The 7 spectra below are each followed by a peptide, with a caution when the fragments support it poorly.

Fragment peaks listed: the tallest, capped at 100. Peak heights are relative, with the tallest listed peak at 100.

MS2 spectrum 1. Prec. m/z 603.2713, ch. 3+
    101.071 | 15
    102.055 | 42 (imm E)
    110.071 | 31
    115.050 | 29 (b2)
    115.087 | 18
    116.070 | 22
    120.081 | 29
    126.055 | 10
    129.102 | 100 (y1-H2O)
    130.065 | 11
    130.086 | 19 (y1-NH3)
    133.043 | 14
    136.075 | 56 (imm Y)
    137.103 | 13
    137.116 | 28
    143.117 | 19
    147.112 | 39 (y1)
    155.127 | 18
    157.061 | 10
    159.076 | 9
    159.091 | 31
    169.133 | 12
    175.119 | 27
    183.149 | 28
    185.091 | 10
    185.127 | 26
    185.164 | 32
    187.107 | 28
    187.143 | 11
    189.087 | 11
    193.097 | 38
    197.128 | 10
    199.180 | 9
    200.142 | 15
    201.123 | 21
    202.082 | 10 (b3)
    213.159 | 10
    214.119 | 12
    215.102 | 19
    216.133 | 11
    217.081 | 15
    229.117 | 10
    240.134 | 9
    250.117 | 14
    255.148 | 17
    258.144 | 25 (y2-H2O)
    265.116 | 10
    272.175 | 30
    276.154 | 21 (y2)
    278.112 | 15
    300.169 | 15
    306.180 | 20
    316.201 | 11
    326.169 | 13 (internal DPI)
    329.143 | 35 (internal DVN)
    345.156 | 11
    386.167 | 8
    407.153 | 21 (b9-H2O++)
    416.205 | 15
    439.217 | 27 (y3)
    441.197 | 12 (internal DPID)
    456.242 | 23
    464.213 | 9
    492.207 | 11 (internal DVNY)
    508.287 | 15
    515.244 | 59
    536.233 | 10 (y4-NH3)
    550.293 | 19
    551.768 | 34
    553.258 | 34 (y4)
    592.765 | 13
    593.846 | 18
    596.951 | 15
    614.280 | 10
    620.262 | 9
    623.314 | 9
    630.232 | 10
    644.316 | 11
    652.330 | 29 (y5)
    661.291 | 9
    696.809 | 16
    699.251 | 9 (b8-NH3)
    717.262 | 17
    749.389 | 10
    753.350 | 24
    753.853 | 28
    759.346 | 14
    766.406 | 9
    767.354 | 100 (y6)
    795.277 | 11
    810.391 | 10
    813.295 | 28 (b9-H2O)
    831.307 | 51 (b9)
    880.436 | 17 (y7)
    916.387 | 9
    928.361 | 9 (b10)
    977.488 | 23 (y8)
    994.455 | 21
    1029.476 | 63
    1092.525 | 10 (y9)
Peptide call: GGSDD[-18.0106]SSKDPIDVNYEK (25%) or GGSD[-18.0106]DSSKDPIDVNYEK (25%) or GGSDDSS[-18.0106]KDPIDVNYEK (15%) or GGSDDS[-18.0106]SKDPIDVNYEK (15%)
The peaks do not settle the modification site.
Neutral mass: 1806.792 Da

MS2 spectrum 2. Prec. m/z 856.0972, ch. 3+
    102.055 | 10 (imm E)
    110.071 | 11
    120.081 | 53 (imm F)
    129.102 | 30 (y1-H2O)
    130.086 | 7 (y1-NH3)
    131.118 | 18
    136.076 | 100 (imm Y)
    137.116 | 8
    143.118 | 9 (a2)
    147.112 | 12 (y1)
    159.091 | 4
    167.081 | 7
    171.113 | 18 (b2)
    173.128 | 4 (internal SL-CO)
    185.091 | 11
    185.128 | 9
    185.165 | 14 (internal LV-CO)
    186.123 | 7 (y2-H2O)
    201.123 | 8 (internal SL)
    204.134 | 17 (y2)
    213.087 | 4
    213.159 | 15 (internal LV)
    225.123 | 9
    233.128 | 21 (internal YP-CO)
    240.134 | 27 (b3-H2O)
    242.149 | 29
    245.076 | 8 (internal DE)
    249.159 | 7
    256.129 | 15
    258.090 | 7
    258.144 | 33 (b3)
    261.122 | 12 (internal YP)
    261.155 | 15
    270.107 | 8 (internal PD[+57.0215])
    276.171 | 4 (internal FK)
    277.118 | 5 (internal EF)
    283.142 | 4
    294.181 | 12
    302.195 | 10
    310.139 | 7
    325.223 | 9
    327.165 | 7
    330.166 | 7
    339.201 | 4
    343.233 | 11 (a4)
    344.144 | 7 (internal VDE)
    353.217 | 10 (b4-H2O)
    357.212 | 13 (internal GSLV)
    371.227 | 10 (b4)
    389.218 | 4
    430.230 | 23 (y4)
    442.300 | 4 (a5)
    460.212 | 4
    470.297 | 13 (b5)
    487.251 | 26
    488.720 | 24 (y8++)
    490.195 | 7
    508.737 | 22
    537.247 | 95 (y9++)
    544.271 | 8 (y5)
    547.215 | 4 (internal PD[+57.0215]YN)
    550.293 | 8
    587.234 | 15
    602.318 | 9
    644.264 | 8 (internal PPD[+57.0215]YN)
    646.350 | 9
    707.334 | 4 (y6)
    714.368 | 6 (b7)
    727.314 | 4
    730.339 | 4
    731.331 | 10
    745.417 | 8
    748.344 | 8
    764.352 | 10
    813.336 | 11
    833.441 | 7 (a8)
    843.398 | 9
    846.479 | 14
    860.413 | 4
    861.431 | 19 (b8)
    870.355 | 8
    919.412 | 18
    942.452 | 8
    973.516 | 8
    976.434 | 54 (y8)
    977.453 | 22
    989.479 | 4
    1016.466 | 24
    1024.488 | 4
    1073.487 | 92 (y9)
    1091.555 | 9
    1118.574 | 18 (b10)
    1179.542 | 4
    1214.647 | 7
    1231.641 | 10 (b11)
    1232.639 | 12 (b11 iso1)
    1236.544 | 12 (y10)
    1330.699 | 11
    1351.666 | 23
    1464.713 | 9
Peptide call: LGSLVDEFKELVYPPD[+57.0215]YNPEGK (70%)
Neutral mass: 2565.270 Da

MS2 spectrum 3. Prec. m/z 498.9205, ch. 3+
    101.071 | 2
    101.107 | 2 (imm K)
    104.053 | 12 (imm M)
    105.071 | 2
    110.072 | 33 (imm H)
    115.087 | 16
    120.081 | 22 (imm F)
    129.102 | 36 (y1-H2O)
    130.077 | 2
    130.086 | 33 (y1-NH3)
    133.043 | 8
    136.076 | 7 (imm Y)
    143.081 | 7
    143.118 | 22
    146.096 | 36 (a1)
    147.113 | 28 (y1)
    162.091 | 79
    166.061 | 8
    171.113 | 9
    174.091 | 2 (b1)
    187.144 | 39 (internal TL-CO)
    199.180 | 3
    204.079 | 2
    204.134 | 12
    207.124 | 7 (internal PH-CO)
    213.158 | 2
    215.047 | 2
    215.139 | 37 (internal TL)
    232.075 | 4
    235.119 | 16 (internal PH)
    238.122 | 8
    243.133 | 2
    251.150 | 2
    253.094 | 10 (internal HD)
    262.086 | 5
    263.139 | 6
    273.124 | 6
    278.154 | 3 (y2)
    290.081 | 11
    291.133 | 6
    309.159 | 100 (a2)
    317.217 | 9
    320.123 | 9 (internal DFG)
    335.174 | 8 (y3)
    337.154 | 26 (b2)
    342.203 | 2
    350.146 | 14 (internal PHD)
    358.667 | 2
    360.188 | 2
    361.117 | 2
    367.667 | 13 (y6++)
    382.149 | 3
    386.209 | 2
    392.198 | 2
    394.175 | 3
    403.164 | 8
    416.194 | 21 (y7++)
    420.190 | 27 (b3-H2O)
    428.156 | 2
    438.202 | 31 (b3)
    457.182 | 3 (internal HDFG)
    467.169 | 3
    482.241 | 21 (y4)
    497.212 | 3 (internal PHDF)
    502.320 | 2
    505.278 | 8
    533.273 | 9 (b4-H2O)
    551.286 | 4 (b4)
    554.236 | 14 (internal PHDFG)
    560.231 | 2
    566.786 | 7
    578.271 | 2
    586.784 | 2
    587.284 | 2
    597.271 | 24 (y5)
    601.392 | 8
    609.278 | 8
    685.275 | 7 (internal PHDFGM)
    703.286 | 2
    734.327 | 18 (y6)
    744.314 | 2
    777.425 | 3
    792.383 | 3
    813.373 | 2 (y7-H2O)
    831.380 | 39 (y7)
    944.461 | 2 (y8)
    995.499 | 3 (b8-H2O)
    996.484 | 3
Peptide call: [+26.0157]-FYTLIPHDFGMK (90%)
Share of listed intensity explained: 69% | Neutral mass: 1493.740 Da | Residues the ladder does not order: none

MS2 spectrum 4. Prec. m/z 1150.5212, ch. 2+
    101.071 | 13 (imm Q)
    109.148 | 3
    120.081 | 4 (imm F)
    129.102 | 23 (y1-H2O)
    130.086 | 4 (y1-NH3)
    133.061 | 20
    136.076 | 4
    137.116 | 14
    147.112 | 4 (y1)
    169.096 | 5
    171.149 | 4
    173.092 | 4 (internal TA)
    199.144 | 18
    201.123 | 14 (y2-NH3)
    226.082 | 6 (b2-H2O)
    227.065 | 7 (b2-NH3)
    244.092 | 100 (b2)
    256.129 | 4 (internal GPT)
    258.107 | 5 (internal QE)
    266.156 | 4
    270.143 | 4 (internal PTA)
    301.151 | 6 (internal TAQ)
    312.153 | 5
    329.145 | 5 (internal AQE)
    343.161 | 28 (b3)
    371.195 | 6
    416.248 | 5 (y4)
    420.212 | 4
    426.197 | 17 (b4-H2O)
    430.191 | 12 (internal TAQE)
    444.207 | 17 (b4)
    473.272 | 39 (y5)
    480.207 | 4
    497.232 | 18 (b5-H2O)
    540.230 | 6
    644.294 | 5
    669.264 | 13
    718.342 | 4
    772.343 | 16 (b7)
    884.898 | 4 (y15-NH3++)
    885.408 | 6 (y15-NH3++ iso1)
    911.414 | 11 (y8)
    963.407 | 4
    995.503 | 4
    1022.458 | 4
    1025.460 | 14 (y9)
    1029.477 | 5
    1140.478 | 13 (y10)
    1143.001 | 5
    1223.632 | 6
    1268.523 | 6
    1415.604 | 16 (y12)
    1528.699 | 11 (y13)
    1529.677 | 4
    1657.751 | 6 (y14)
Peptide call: DQVTAQEIFQDNH[+57.0215]EDGPTAK (30%) or DQVTAQEIFQDNHED[+57.0215]GPTAK (20%) or DQVTAQEIFQDNHE[+57.0215]DGPTAK (20%)
The peaks do not settle the modification site.
Neutral mass: 2299.028 Da

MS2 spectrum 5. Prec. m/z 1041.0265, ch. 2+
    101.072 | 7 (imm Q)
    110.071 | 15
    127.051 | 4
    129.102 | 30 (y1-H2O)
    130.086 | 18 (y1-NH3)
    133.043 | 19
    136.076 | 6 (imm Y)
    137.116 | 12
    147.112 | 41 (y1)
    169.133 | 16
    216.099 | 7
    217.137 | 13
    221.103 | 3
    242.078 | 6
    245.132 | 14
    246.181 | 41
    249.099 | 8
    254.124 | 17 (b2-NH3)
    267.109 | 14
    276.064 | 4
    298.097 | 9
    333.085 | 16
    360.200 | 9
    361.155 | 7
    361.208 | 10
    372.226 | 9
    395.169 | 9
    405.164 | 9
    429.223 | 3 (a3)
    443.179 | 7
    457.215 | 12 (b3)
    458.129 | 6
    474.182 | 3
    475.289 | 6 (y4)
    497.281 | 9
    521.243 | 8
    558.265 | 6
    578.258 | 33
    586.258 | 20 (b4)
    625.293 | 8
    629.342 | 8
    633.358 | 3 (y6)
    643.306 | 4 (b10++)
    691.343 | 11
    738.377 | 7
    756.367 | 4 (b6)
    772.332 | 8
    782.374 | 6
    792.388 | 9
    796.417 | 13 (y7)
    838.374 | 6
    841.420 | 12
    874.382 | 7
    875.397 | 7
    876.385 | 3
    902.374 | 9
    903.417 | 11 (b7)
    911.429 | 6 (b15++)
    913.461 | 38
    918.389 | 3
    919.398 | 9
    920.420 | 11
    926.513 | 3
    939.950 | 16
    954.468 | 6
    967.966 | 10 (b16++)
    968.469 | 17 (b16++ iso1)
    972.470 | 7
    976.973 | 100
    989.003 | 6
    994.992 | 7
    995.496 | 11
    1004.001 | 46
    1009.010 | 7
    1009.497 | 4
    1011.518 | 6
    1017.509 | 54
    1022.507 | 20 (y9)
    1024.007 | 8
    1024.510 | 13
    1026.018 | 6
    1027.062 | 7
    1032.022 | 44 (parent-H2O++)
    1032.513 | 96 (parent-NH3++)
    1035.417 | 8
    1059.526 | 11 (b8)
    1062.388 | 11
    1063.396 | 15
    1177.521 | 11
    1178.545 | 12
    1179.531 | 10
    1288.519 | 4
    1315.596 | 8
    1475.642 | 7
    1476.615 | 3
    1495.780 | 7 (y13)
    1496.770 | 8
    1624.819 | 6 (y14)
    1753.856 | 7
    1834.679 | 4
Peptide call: NRE[+57.0215]ELGFRPEYSASQLK (35%) or [+57.0215]-NREELGFRPEYSASQLK (35%)
The peaks do not settle the modification site.
Neutral mass: 2080.038 Da

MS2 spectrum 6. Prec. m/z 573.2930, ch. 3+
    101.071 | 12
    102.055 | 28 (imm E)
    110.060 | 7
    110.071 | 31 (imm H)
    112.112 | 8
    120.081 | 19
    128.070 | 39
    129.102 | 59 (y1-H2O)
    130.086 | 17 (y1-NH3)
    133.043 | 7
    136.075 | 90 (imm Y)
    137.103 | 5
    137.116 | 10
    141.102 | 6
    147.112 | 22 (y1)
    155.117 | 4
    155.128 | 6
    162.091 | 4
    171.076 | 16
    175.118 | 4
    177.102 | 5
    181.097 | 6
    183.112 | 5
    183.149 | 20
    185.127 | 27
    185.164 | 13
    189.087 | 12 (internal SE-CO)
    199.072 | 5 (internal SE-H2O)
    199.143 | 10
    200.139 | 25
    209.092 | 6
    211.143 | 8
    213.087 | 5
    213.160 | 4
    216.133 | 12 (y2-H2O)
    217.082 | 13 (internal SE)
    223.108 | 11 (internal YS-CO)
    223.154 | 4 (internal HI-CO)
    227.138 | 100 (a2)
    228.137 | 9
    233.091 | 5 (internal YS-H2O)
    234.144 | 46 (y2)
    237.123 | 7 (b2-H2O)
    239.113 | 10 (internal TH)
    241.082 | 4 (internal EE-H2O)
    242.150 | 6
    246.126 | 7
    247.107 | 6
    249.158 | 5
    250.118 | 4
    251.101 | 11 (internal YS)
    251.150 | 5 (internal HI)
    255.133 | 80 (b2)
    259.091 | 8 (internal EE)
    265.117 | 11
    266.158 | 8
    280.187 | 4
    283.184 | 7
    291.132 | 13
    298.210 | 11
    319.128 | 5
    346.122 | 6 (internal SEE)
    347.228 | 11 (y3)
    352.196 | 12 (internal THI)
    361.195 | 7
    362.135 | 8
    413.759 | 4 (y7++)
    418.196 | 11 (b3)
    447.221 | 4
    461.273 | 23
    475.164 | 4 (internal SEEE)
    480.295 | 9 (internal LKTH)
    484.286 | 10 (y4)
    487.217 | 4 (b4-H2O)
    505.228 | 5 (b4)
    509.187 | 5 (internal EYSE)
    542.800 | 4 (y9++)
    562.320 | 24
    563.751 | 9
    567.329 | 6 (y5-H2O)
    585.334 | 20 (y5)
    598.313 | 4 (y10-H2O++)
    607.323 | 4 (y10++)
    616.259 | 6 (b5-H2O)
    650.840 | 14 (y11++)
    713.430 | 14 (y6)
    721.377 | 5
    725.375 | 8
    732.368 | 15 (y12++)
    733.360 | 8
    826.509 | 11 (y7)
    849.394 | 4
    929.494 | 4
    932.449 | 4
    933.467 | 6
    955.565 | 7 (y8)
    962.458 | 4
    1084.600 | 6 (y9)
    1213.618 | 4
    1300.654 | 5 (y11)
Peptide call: [+26.0157]-VEYSEEELKTHISK (80%)
Neutral mass: 1716.857 Da

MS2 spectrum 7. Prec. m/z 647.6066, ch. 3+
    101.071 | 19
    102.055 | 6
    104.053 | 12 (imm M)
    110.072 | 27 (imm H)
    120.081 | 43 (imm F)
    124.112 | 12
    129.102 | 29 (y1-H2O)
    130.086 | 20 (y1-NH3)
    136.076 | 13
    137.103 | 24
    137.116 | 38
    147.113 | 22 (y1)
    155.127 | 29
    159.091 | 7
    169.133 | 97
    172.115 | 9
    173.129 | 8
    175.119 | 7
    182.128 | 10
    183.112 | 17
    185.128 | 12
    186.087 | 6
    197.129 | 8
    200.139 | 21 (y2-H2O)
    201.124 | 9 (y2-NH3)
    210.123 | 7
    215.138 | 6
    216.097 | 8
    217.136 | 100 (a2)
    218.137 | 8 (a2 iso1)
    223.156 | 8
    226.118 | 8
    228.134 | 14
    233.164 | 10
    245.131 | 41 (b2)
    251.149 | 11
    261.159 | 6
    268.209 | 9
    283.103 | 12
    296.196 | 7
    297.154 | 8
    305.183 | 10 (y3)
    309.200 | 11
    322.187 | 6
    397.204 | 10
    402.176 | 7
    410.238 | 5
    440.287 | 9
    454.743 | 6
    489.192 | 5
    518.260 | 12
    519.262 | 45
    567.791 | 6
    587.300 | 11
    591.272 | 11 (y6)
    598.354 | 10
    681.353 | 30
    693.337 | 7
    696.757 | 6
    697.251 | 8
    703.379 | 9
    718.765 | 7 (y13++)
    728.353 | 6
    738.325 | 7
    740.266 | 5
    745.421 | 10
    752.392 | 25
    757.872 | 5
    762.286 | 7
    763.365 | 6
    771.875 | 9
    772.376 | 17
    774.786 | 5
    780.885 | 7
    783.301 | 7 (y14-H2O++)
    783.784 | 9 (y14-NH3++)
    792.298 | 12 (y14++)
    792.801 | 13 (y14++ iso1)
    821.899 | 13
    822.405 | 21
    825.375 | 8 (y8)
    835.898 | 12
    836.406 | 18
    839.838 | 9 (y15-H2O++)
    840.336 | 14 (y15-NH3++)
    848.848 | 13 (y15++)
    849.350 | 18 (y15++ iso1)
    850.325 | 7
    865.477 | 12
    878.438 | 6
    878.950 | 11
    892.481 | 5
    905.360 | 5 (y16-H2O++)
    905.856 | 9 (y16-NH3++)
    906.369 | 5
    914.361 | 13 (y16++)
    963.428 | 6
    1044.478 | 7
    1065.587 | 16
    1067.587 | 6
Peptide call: IMLFTNEDNPHGNDSAK + a calcium ion in place of two protons (+37.947 Da) (site open) (90%)
Neutral mass: 1939.798 Da

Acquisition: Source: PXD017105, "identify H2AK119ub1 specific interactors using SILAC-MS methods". Species sampled: Homo sapiens. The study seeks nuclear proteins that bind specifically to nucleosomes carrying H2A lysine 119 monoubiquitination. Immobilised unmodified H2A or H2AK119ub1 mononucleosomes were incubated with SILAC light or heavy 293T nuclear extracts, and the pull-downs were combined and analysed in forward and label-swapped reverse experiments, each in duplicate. Sample details: strain: HEK293T; material: nuclear extract pull-down; extract: mononucleosome pull-down, in-gel digest; bait: H2AK119ub1 mononucleosome and unmodified H2A mononucleosome mixed. Digestion enzyme: trypsin. For these measurements the instrument was Q Exactive and fragmentation was done by HCD.